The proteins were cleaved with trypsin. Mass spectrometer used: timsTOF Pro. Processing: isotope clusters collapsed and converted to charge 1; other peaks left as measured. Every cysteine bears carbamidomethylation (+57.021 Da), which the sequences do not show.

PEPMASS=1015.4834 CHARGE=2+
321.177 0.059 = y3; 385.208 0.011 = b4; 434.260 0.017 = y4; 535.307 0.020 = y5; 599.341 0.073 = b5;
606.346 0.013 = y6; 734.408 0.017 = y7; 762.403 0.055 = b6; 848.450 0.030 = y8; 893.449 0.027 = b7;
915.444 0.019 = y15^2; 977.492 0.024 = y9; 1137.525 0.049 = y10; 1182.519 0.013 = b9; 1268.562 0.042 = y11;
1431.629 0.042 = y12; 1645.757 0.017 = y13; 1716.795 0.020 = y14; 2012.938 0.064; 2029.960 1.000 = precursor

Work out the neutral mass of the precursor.
2028.952 Da, which is the difference m/z − 1.00728 multiplied by 2.

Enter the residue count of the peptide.
Number of residues: 17.

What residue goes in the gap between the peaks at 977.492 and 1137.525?
The residue matching the gap of 160.033 is cysteine (C) with carbamidomethylation, residue mass 160.031.

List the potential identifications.
AELAK(hib)YMCENQATISSK
Match probability: 0.90

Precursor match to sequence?
The error is +1.3 ppm relative to the theoretical m/z of 1015.4821.

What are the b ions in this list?
b4, b5, b6, b7 and b9.

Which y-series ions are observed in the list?
y3, y4, y5, y6, y7, y8, y9, y10, y11, y12, y13, y14 and y15.